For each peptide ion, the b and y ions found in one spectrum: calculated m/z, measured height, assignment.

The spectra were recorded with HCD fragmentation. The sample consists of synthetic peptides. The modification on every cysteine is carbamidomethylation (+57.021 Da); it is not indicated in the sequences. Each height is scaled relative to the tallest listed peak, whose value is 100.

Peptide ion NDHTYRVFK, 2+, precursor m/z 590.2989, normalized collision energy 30
(147.113, 14) [y1+]
(230.077, 5) [b2+]
(294.181, 11) [y2+]
(367.136, 13) [b3+]
(393.250, 3) [y3+]
(394.178, 8) [b6++]
(443.712, 16) [b7++]
(468.184, 6) [b4+]
(475.764, 100) [y7++]
(517.246, 22) [b8++]
(533.277, 19) [y8++]
(549.351, 8) [y4+]
(712.414, 23) [y5+]
(787.348, 6) [b6+]
(813.462, 52) [y6+]
(886.417, 8) [b7+]
(950.521, 11) [y7+]
(1033.485, 10) [b8+]
(1065.548, 2) [y8+]

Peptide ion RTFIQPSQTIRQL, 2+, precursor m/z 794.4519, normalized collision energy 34
(258.156, 7) [b2+]
(260.160, 14) [y2+]
(405.224, 10) [b3+]
(416.262, 16) [y3+]
(518.309, 33) [b4+]
(529.346, 8) [y4+]
(530.283, 12) [b9++]
(646.367, 100) [b5+]
(664.875, 100) [b11++]
(716.401, 6) [y12++]
(728.905, 36) [b12++]
(830.452, 20) [b7+]
(845.484, 8) [y7+]
(942.537, 92) [y8+]
(958.510, 22) [b8+]
(1059.558, 31) [b9+]
(1070.595, 37) [y9+]
(1172.642, 20) [b10+]
(1330.748, 34) [y11+]
(1431.795, 39) [y12+]

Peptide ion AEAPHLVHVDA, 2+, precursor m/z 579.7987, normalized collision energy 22
(201.087, 32) [b2+]
(205.082, 9) [y2+]
(272.124, 26) [b3+]
(304.150, 15) [y3+]
(395.714, 14) [y7++]
(428.227, 48) [b8++]
(441.209, 23) [y4+]
(444.240, 88) [y8++]
(477.761, 94) [b9++]
(479.759, 100) [y9++]
(506.236, 6) [b5+]
(535.275, 98) [b10++]
(540.278, 11) [y5+]
(544.280, 20) [y10++]
(619.320, 13) [b6+]
(653.362, 11) [y6+]
(718.388, 20) [b7+]
(790.421, 7) [y7+]
(855.447, 41) [b8+]
(887.473, 49) [y8+]
(954.516, 6) [b9+]
(958.510, 16) [y9+]

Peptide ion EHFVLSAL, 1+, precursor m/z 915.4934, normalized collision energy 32
(267.109, 59) [b2+]
(414.177, 100) [b3+]
(513.246, 30) [b4+]
(626.330, 11) [b5+]

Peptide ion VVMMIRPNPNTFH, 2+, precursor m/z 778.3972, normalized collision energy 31
(156.077, 100) [y1+]
(199.144, 25) [b2+]
(303.145, 31) [y2+]
(330.185, 14) [b3+]
(404.193, 6) [y3+]
(461.225, 6) [b4+]
(518.236, 2) [y4+]
(613.809, 3) [y10++]
(615.289, 11) [y5+]
(627.328, 4) [b11++]
(679.329, 18) [y11++]
(728.863, 10) [y12++]
(730.410, 16) [b6+]
(826.384, 10) [y7+]
(941.506, 21) [b8+]
(982.485, 10) [y8+]
(1095.569, 7) [y9+]
(1152.602, 13) [b10+]
(1226.610, 11) [y10+]
(1253.649, 25) [b11+]
(1357.650, 24) [y11+]
(1400.718, 43) [b12+]
(1456.719, 3) [y12+]

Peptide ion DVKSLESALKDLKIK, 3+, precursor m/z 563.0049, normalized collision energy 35
(147.113, 53) [y1+]
(215.103, 16) [b2+]
(260.197, 34) [y2+]
(308.705, 1) [y5++]
(336.682, 1) [b6++]
(343.198, 4) [b3+]
(372.753, 10) [y6++]
(380.198, 2) [b7++]
(388.292, 9) [y3+]
(429.295, 9) [y7++]
(430.230, 8) [b4+]
(464.813, 5) [y8++]
(501.376, 22) [y4+]
(508.329, 22) [y9++]
(536.306, 2) [b10++]
(543.314, 9) [b5+]
(572.850, 14) [y10++]
(593.819, 8) [b11++]
(616.403, 33) [y5+]
(629.392, 17) [y11++]
(672.356, 7) [b6+]
(672.909, 100) [y12++]
(714.409, 9) [b13++]
(736.956, 73) [y13++]
(744.498, 29) [y6+]
(759.388, 4) [b7+]
(770.951, 6) [b14++]
(786.490, 1) [y14++]
(830.425, 7) [b8+]
(857.582, 11) [y7+]
(928.619, 5) [y8+]
(943.509, 3) [b9+]
(1015.651, 9) [y9+]
(1144.694, 6) [y10+]
(1186.631, 1) [b11+]
(1299.715, 1) [b12+]
(1344.810, 1) [y12+]

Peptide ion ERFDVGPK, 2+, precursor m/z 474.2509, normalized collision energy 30
(147.113, 30) [y1+]
(244.166, 36) [y2+]
(258.145, 1) [y5++]
(286.151, 5) [b2+]
(301.187, 26) [y3+]
(352.672, 1) [b6++]
(400.255, 71) [y4+]
(409.730, 20) [y7++]
(433.219, 1) [b3+]
(515.282, 3) [y5+]
(548.246, 100) [b4+]
(647.315, 12) [b5+]
(662.351, 10) [y6+]
(704.336, 76) [b6+]

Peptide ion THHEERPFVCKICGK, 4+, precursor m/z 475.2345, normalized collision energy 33
(147.113, 12) [y1+]
(204.134, 16) [y2+]
(239.114, 56) [b2+]
(303.176, 2) [y5++]
(345.498, 2) [b8+++]
(364.165, 42) [y3+]
(376.173, 7) [b3+]
(383.191, 4) [y6++]
(395.683, 3) [b6++]
(422.227, 2) [y10+++]
(432.725, 1) [y7++]
(444.210, 2) [b7++]
(465.241, 10) [y11+++]
(477.249, 32) [y4+]
(505.215, 3) [b4+]
(506.259, 4) [y8++]
(508.255, 7) [y12+++]
(512.258, 3) [b12+++]
(517.744, 20) [b8++]
(553.941, 100) [y13+++]
(554.786, 4) [y9++]
(565.601, 1) [b13+++]
(567.278, 14) [b9++]
(599.628, 5) [y14+++]
(605.344, 9) [y5+]
(632.836, 1) [y10++]
(647.293, 7) [b10++]
(697.358, 7) [y11++]
(711.341, 4) [b11++]
(761.879, 15) [y12++]
(765.375, 7) [y6+]
(767.883, 1) [b12++]
(830.408, 1) [y13++]
(864.443, 2) [y7+]
(1133.549, 1) [b9+]

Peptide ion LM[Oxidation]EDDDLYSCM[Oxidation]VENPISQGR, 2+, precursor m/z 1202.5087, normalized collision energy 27
(175.119, 6) [y1+]
(232.140, 36) [y2+]
(261.127, 13) [b2+]
(360.199, 21) [y3+]
(390.169, 8) [b3+]
(447.231, 77) [y4+]
(505.196, 8) [b4+]
(560.315, 6) [y5+]
(620.223, 11) [b5+]
(657.368, 100) [y6+]
(735.250, 22) [b6+]
(771.411, 52) [y7+]
(848.334, 17) [b7+]
(900.453, 37) [y8+]
(999.522, 17) [y9+]
(1011.398, 14) [b8+]
(1072.449, 2) [y18++]
(1098.430, 4) [b9+]
(1146.557, 13) [y10+]
(1258.460, 2) [b10+]
(1306.588, 20) [y11+]
(1393.620, 56) [y12+]
(1405.496, 2) [b11+]
(1504.564, 6) [b12+]
(1556.683, 28) [y13+]
(1633.607, 4) [b13+]
(1669.767, 5) [y14+]